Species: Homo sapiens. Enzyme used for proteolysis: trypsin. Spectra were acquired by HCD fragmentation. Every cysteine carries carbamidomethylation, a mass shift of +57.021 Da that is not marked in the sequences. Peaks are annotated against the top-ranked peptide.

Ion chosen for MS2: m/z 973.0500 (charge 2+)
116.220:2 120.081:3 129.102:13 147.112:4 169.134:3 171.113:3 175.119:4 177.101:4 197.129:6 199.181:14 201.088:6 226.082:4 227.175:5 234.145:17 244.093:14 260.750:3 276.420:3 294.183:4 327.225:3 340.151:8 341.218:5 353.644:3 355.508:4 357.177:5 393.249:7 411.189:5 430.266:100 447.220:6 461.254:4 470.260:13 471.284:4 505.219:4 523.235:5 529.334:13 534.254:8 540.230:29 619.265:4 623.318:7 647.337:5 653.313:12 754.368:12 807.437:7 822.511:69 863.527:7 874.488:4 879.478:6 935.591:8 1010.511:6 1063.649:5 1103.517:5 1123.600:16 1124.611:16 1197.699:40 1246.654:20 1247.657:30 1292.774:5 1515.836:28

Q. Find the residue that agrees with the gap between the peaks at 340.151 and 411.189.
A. The interval measures 71.038 and matches alanine (A), residue mass 71.037.

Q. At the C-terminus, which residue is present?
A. It is lysine (K).

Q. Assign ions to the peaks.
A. y1 +K (147.112) | y2 +S (234.145) | y4 +PV (430.266) | y5 +V (529.334) | y8 +PPV (822.511) | y9 +L (935.591) | y10 +Q (1063.649) | b3 +[Gln->pyro-Glu]-QEV (340.151) | b4 +A (411.189) | b5 +E (540.230) | b6 +I (653.313) | b7 +T (754.368) | b9 +KQ (1010.511) | b10 +L (1123.600) | b14 (1515.836) | y1-H2O (129.102) | int PV-CO (169.134) | int VA (171.113) | int PV (197.129) | int AE (201.088) | int PPV (294.183) | int PPVV (393.249) | b10 isotope (1124.611)

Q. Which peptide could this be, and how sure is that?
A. [Gln->pyro-Glu]-QEVAEITKQLPPVVPVSK
Est. probability: 99%
Lower-ranked matches: none

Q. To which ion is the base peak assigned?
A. m/z 430.266 represents y4, namely the last 4 residues (PVSK), charge 1+.